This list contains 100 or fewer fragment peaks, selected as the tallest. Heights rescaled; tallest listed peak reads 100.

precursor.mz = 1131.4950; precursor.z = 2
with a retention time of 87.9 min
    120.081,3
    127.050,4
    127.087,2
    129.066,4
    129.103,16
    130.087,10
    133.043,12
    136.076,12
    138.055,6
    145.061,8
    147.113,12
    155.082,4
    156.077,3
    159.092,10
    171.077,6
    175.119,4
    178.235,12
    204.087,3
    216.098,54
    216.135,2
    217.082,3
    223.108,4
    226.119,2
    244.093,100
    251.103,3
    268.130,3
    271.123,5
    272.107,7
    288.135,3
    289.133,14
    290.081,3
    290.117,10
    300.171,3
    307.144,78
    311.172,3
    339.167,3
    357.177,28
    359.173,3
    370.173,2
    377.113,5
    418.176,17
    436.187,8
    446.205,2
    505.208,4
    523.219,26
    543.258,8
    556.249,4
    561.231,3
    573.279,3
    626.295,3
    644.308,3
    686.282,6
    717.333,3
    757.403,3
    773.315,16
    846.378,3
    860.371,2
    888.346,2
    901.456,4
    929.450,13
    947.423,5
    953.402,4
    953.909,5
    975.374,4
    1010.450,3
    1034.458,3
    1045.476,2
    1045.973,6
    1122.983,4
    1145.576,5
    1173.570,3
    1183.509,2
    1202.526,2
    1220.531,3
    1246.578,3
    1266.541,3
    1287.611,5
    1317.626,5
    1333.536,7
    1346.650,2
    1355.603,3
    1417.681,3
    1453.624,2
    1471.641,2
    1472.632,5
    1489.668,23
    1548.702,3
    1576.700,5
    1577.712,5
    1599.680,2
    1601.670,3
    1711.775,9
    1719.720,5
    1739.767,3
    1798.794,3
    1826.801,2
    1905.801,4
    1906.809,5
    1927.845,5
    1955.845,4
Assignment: (cam)-DAIWTERPFNSDSYSEC(cam)K
P(correct): 0.85
Next best: anything else (prob. 0.15)
Monoisotopic mass: 2260.9695 Da
Matched intensity: 82%
Measured neutral mass: 2260.975 Da
Order not fixed by the main ion series: E6-R7, P8-F9
Fragment annotation: [(120.081, "immonium F"), (129.103, "y1-H2O"), (130.087, "y1-NH3"), (133.043, "immonium C(cam)"), (136.076, "immonium Y"), (145.061, "a1"), (147.113, "y1"), (159.092, "immonium W"), (216.098, "a2"), (217.082, "internal-SE"), (223.108, "internal-SY-CO"), (244.093, "b2"), (251.103, "internal-SY"), (288.135, "internal-WT"), (289.133, "y2-H2O"), (290.081, "internal-EC(cam)"), (290.117, "y2-NH3"), (300.171, "internal-IW"), (307.144, "y2"), (339.167, "b3-H2O"), (357.177, "b3"), (359.173, "internal-PFN"), (377.113, "internal-SEC(cam)"), (418.176, "y3-H2O"), (436.187, "y3"), (446.205, "internal-PFNS"), (505.208, "y4-H2O"), (523.219, "y4"), (543.258, "b4"), (561.231, "internal-PFNSD"), (573.279, "internal-WTER"), (626.295, "b5-H2O"), (644.308, "b5"), (686.282, "y5"), (773.315, "y6"), (860.371, "y14(2+)"), (888.346, "y7"), (901.456, "a7"), (929.450, "b7"), (953.402, "y15(2+)"), (953.909, "y15(2+)+i"), (975.374, "y8"), (1045.476, "y17(2+)"), (1122.983, "prec-NH3(2+)"), (1145.576, "a9"), (1173.570, "b9"), (1287.611, "b10"), (1333.536, "y11"), (1489.668, "b12"), (1548.702, "a13"), (1576.700, "b13"), (1577.712, "b13+i"), (1601.670, "y13-NH3"), (1711.775, "a14"), (1719.720, "y14"), (1739.767, "b14"), (1826.801, "b15"), (1905.801, "y15"), (1906.809, "y15+i"), (1927.845, "a16"), (1955.845, "b16")]

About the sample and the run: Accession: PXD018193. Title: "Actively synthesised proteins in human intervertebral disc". In terms of species, the sample is from Homo sapiens. The sample: material: annulus fibrosus; clinical group: adolescent idiopathic scoliosis (young, non-degenerated); treatment: ex vivo explant culture with heavy arginine and lysine in hypoxia (1% oxygen); time: 7 days; medium: arginine- and lysine-free alpha-MEM with 10% dialysed FBS, Arg6 and Lys4. The protein sample was treated with trypsin for digestion. Instrument used: Orbitrap Fusion Lumos. Fragmentation used: HCD.